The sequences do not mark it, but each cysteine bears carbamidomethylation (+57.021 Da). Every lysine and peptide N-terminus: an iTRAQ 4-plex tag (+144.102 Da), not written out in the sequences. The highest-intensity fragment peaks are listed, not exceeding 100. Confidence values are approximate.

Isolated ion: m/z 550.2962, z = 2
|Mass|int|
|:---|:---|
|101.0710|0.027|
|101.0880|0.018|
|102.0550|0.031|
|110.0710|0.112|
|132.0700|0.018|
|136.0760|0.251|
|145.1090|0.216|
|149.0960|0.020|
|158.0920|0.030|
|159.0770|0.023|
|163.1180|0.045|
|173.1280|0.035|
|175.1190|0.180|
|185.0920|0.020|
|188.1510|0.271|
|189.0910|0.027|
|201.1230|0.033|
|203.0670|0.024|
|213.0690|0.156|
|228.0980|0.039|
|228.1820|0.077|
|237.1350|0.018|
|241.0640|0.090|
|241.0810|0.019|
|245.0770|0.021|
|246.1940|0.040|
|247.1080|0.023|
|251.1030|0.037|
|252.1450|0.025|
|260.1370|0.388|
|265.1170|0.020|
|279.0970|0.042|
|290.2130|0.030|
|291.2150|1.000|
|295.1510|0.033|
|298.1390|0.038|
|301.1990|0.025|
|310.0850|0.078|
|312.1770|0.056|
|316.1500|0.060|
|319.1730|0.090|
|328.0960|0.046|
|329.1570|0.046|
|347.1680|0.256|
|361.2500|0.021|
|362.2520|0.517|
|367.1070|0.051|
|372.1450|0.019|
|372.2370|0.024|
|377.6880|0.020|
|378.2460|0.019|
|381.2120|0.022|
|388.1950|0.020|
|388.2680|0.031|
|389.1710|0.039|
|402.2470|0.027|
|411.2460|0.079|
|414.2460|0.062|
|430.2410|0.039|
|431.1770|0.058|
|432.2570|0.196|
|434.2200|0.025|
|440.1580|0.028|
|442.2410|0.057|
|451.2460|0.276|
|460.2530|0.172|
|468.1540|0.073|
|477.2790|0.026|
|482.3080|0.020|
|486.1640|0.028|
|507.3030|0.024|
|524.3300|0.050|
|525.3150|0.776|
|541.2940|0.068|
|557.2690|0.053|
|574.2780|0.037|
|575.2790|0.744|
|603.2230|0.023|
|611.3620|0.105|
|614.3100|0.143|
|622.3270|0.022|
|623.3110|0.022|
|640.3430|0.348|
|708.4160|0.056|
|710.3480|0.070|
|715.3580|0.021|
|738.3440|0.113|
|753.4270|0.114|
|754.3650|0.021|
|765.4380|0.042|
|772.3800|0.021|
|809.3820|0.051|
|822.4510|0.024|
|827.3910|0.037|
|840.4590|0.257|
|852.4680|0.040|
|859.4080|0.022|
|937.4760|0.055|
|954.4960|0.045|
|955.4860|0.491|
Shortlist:
  DSLDYAK, 99%
Modifications: only the fixed ones; Monoisotopic mass: 1098.5801 Da; Precursor mass error: -2.0 ppm; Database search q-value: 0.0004; Precursor neutral mass: 1098.578 Da; Cleavage: one end was not made by the enzyme; Residues the ladder does not order: none
Ions assigned:
imm Y 136.08
intact tag 145.11
internal-SL-28 173.13
internal-SL 201.12
internal-DY-28 251.10
b1 260.14
internal-DY 279.10
y1 291.22
internal-SLD-18 298.14
internal-SLD 316.15
a2 319.17
b2-18 329.16
b2 347.17
y2 362.25
a3 432.26
b3-18 442.24
b3 460.25
y3-18 507.30
y3 525.32
precursor-18^2 541.29
b4-18 557.27
b4 575.28
y4-18 622.33
y4-17 623.31
y4 640.34
a5 710.35
b5 738.34
y5 753.43
b6 809.38
y6-18 822.45
y6 840.46

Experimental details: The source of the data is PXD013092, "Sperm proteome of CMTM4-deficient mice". Taxonomy: Mus musculus. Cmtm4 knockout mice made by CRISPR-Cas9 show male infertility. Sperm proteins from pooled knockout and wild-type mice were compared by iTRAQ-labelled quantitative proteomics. Experimental condition: material: sperm; itraq mix: Cmtm4 knockout and wild type. The enzyme used for digestion was trypsin. The data come from Q Exactive.